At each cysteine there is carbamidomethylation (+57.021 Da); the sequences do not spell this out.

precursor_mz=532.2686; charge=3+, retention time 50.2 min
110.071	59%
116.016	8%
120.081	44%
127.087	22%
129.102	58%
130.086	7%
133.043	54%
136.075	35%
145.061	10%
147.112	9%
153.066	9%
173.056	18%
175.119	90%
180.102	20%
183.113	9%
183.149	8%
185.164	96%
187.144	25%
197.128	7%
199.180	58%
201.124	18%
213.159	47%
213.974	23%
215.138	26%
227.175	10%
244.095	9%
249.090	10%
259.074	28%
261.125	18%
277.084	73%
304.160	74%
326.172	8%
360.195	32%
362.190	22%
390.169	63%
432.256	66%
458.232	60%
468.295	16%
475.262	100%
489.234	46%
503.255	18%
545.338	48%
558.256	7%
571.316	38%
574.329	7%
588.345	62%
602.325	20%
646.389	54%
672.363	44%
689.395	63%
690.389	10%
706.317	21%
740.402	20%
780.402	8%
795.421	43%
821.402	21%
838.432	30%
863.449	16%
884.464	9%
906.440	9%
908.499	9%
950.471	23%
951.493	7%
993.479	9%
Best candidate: VLM[Oxidation]ELSGCTLK[Carbamyl]ER (confidence 0.90)
Mods: oxidation on M3 and carbamylation on K11
Calculated monoisotopic mass: 1593.7855 Da
Error: -0.9 ppm
Cleavages seen: 10 of 12
Species: Dreissena polymorpha
Observed mass: 1593.784 Da
Stretches of unproven order: V1-L2, G7-C8
Explained peaks: 475.262 = y3, 185.164 = a2, 175.119 = y1, 304.160 = y2, 689.395 = y5, 390.169 = internal LM[Oxidation]E, 588.345 = y4, 458.232 = y3-NH3, 133.043 = Imm-C(cam), 213.159 = b2, 489.234 = b4, 672.363 = y5-NH3, 571.316 = y4-NH3, 360.195 = b3, 602.325 = b5, 503.255 = internal LM[Oxidation]EL, 993.479 = y8, 906.440 = y7, 574.329 = a5

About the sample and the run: Sample from Dreissena polymorpha. The peptides come from proteins digested with trypsin. MS used: Q Exactive HF.